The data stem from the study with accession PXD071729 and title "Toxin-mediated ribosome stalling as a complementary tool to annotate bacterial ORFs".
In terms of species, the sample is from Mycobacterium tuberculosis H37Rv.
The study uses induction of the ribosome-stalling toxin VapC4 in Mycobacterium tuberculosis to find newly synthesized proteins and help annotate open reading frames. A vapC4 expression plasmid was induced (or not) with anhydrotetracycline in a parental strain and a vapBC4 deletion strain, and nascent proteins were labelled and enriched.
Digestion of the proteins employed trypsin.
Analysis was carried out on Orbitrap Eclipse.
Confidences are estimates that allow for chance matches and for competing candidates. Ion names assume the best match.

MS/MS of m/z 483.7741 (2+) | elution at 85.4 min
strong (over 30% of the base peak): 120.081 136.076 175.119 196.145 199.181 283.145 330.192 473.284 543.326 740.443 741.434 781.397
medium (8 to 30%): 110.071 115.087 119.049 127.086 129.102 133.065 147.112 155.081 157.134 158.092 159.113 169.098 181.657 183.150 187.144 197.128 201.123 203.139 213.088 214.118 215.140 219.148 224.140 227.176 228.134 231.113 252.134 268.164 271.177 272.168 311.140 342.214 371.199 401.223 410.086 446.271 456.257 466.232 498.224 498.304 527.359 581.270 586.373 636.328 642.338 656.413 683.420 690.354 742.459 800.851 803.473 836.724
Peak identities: {"175.12": "y1 +R", "446.27": "y4 +LGT", "543.33": "y5 +P", "272.17": "y5^2", "656.41": "y6 +L", "803.47": "y7 +F", "311.14": "b2 +YF", "158.09": "y1-NH3", "283.15": "a2", "268.16": "int PLG", "120.08": "F immonium", "136.08": "Y immonium"}
Suggested sequence: YFLPLGTR, probability 99%
Modifications: none; Calculated monoisotopic mass: 965.5335 Da; Precursor error: +0.2 ppm; Explained intensity: 33%; Organism: Mycobacterium tuberculosis; Precursor neutral mass: 965.534 Da